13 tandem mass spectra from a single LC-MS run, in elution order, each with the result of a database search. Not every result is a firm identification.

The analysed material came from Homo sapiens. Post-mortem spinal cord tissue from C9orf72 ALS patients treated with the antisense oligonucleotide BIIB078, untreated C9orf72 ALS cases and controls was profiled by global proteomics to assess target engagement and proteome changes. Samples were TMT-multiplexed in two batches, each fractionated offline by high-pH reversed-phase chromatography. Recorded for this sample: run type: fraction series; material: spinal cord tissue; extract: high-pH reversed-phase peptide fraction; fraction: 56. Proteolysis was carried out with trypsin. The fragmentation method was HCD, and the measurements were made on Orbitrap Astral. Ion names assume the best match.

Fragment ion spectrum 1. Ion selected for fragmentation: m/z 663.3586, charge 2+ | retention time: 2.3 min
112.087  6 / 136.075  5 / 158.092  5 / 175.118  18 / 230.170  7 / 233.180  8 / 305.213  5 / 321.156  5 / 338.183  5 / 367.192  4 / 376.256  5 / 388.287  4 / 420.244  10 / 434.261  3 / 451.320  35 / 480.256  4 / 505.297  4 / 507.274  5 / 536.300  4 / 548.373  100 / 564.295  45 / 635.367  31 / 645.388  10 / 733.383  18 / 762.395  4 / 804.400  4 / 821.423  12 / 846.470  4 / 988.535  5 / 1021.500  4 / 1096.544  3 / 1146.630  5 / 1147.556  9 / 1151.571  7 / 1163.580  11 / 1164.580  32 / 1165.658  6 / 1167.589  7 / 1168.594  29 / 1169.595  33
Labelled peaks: R-17 immonium = 112.09, Y immonium = 136.08, y1-17 = 158.09, y1 = 175.12, intact tag = 305.21, y2-17 = 321.16, y2 = 338.18, b1 = 376.26, y4 = 480.26, b2 = 505.30, b4 = 733.38, y7-17 = 804.40, y7 = 821.42, b5 = 846.47, b7 = 988.54
ID: (tmtpro)-AENNLAAYR (99%)
Mods: a TMTpro tag on the N-terminus
Mass error: -2.5 ppm
Protein match: Glial fibrillary acidic protein (GFAP, P14136)
Residues the ladder does not order: none

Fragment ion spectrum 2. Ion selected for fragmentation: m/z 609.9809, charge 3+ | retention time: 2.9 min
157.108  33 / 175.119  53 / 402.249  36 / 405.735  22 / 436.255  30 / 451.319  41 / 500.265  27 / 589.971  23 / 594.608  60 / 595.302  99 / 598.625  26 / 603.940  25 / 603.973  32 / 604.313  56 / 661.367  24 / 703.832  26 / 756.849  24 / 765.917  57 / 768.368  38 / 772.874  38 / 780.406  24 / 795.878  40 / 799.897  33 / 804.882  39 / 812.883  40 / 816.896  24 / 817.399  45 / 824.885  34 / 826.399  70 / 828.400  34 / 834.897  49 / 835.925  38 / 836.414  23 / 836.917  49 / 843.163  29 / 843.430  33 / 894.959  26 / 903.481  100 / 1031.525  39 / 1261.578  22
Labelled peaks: y1-18 = 157.11, y1 = 175.12, b1 = 436.26, y9(2+) = 500.27, parent-18(3+) = 603.97, parent-17(3+) = 604.31, b11-17(2+) = 768.37, y8-17 = 826.40, y8 = 843.43
ID: (tmtpro)-MELERPGGNEITR with a sodium ion in place of a proton (+21.982 Da); the site is not settled (40%)

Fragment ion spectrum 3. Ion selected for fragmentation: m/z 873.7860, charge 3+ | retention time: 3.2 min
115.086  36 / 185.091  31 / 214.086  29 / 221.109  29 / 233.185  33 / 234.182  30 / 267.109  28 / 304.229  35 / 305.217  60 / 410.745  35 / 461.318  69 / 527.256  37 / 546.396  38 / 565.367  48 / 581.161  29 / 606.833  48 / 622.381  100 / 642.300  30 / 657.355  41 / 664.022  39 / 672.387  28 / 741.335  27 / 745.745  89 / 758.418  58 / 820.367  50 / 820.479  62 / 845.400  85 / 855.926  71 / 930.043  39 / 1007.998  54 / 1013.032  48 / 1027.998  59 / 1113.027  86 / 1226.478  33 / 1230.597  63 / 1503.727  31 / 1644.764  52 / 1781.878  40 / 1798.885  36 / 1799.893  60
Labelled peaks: y5(2+) = 410.75, b1 = 461.32, a2 = 546.40, y2 = 565.37, b8(2+) = 606.83, y3 = 622.38, y5 = 820.48, b16(2+) = 1028.00, b13-18 = 1781.88, b13 = 1799.89
ID: (tmtpro)-RLPPNTNDEVDEDPTGNK(tmtpro) (60%)

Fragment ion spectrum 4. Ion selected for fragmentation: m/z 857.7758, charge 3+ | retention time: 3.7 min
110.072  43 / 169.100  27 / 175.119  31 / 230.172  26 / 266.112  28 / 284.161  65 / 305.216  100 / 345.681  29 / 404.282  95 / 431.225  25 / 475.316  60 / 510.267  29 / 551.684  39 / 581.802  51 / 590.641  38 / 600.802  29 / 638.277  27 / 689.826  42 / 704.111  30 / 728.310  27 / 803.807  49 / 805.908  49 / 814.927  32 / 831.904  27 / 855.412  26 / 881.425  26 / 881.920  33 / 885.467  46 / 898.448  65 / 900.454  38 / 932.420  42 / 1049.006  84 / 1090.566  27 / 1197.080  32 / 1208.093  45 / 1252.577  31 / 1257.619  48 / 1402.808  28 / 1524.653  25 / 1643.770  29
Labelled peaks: none
ID: not identified

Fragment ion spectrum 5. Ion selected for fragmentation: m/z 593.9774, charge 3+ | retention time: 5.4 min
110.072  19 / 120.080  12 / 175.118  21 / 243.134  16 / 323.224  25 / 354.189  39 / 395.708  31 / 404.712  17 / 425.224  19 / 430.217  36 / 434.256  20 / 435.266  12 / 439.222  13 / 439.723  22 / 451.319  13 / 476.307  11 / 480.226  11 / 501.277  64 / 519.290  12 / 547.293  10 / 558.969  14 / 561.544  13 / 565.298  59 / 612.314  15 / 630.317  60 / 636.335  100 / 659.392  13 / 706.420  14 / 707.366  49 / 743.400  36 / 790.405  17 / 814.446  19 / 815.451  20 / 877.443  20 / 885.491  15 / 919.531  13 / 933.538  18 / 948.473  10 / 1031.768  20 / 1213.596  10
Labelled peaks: y1 = 175.12, IE internal = 243.13, b1 = 434.26, y5 = 501.28, b2-18 = 547.29, b2 = 565.30, y6-18 = 612.31, y6 = 630.32, b3 = 636.34, b4 = 707.37, y7 = 743.40, b5-18 = 790.41, y8 = 814.45, b6-18 = 877.44, y9 = 885.49, b7-18 = 948.47
ID: (tmtpro)-EMAATSAAIET(-h2o)ATAR (40%); or (tmtpro)-EMAATSAAIETAT(-h2o)AR (40%)
Too few site-determining ions to place the modification firmly.
Protein match: Huntingtin-interacting protein 1 (HIP1, O00291)

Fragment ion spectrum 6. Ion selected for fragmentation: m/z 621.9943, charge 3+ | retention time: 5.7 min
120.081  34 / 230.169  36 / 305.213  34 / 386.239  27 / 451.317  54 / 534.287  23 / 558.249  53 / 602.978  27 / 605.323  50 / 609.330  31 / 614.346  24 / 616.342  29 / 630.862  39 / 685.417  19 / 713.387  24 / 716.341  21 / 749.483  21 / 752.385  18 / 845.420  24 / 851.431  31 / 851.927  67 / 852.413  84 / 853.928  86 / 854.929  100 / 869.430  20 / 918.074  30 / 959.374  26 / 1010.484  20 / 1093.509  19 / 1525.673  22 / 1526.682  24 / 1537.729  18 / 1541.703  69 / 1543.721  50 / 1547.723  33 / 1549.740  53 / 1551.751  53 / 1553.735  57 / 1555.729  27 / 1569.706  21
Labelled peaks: intact tag = 305.21, y1 = 451.32, b4-18 = 716.34, y4 = 749.48
ID: (tmtpro)-GEENLMDAQVK(tmtpro) and a sodium ion in place of a proton (+21.982 Da), position not fixed by the fragments (30%)

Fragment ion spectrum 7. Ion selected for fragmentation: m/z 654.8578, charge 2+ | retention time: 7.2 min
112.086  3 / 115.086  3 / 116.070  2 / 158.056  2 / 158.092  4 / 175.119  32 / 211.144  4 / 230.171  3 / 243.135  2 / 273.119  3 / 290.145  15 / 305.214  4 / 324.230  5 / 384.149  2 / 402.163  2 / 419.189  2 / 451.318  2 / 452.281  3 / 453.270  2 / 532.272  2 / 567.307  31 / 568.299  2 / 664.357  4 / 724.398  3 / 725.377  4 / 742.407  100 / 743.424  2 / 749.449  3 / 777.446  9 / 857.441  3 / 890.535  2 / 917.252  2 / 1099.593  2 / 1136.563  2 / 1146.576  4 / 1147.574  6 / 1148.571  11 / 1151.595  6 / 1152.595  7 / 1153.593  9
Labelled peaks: R-17 immonium = 112.09, y1-17 = 158.09, y1 = 175.12, PI internal = 211.14, IE internal = 243.14, y2-17 = 273.12, y2 = 290.15, intact tag = 305.21, y3-17 = 402.16, y3 = 419.19, b1 = 452.28, PIIE internal = 453.27, y4 = 532.27, b2 = 567.31, PIIED internal = 568.30, b3 = 664.36, y6-18 = 724.40, y6-17 = 725.38, y6 = 742.41, a4 = 749.45, b4 = 777.45, y7 = 857.44, b5 = 890.54
ID: (tmtpro)-FDPIIEDR (99%)
Mods: a TMTpro tag on the N-terminus
Mass error: -2.7 ppm
Protein match: Creatine kinase B-type (CKB, P12277)
Residues the ladder does not order: none

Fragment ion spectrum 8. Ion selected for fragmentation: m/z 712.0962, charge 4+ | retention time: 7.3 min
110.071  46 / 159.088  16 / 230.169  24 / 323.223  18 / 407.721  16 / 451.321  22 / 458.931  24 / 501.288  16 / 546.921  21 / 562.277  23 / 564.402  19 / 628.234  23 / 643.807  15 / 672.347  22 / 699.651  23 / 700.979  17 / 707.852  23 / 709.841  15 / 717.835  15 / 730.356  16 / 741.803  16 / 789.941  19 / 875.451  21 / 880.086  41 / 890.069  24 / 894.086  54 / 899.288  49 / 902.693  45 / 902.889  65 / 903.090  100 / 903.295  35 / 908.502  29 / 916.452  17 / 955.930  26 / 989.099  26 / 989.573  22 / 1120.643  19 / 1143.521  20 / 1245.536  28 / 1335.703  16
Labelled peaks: H immonium = 110.07, y1 = 451.32, y2 = 564.40, parent-17(4+) = 707.85, y10(2+) = 709.84, y13(2+) = 916.45
ID: (tmtpro)-GHDDLGDHYLDC(cam)GDLSNALK(tmtpro), carrying a sodium ion in place of a proton (+21.982 Da) at an undetermined site (40%)

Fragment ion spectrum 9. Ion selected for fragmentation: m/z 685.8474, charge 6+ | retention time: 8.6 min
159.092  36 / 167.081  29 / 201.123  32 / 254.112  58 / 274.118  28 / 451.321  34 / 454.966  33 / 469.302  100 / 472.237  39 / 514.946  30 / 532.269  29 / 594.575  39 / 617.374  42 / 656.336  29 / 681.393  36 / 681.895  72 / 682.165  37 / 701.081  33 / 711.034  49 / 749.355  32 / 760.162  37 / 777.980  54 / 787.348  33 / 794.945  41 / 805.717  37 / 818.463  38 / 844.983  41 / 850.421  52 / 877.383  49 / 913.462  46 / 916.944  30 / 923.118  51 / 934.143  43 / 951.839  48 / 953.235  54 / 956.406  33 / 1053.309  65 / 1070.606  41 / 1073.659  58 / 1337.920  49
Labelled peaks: W immonium = 159.09, b3(2+) = 469.30, PSSLS internal = 472.24, y4 = 532.27, b7(2+) = 617.37, b8(2+) = 681.90, b10(2+) = 794.95, y7 = 877.38, b5-18 = 1073.66
ID: (tmtpro)-EAK(tmtpro)PGAAEPEVGVPSSLSPSSPSSSWTETDVEER via the M+2 peak (60%)

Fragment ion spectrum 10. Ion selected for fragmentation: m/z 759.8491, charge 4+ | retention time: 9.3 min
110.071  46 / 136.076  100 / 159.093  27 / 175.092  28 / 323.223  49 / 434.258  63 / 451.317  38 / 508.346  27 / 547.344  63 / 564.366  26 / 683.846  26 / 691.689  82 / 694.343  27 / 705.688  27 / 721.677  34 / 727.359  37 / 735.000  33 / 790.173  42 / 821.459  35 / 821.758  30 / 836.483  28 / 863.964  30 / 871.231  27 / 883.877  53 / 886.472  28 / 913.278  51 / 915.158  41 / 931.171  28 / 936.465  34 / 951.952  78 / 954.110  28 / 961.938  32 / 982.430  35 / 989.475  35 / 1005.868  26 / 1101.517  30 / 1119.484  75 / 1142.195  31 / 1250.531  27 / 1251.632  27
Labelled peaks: H immonium = 110.07, Y immonium = 136.08, W immonium = 159.09, b1 = 434.26, b2 = 547.34, y7 = 982.43, y8 = 1119.48, y9 = 1250.53
ID: (tmtpro)-EIR(cit)TQYEAMASSNMHEAEEWYR (35%); or (tmtpro)-EIRTQYEAMASSN(deam)MHEAEEWYR (15%)
Too few site-determining ions to place the modification firmly.

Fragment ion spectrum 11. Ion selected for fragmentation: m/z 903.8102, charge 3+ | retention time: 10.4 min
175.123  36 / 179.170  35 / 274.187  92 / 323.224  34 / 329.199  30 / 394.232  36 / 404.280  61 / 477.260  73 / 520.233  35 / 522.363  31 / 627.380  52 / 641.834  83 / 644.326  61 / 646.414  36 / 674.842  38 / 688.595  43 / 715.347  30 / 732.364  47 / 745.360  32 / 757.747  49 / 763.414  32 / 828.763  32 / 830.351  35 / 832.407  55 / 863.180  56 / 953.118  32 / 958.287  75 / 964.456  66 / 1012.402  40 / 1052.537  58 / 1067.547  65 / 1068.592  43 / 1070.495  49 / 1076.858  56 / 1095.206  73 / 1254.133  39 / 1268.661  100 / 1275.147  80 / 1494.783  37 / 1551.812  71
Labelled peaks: none
ID: no reliable match

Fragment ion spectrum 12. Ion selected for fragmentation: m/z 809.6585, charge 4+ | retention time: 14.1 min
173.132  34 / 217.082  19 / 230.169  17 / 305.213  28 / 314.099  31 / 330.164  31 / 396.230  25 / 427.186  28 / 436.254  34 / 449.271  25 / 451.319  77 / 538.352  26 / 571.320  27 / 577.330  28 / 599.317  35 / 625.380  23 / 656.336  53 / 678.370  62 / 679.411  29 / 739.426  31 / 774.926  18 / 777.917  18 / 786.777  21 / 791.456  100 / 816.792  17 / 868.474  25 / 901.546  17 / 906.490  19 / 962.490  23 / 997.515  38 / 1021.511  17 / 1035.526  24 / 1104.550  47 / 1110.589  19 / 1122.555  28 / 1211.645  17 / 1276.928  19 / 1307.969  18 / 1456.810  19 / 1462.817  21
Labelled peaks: ES internal = 217.08, intact tag = 305.21, TID internal = 330.16, b2 = 449.27, y1 = 451.32, y2 = 538.35, b3 = 577.33, y3 = 625.38, b4 = 678.37, y4 = 739.43, b5 = 791.46, y5 = 868.47, b6 = 906.49, y6 = 997.52, b7 = 1035.53, b8-18 = 1104.55, y7 = 1110.59, b8 = 1122.56, y8 = 1211.65
ID: (tmtpro)-GSQTIDESLSELAEQMTIEENSSK(tmtpro) via the M+1 peak (99%)
Mods: a TMTpro tag on the N-terminus and a TMTpro tag on K24
Protein match: Cyclin-dependent kinase 17 (CDK17, Q00537)
Residues the ladder does not order: G1-S2, L9-M16

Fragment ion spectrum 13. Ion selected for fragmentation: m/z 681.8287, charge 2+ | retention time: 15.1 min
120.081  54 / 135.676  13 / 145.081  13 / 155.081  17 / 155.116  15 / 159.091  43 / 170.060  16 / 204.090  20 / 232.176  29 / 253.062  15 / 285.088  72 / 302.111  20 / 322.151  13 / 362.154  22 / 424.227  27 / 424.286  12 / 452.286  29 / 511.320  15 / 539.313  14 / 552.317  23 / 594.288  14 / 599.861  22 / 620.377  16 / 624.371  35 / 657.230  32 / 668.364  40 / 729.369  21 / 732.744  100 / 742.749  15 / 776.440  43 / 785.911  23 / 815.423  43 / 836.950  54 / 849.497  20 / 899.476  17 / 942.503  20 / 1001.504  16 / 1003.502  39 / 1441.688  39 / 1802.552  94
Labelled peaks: F immonium = 120.08, W immonium = 159.09, y3 = 362.15, a1 = 424.29, b1 = 452.29, a2 = 511.32, b2 = 539.31, b4 = 815.42, b5 = 1001.50
ID: (tmtpro)-FSEFWDLD (70%)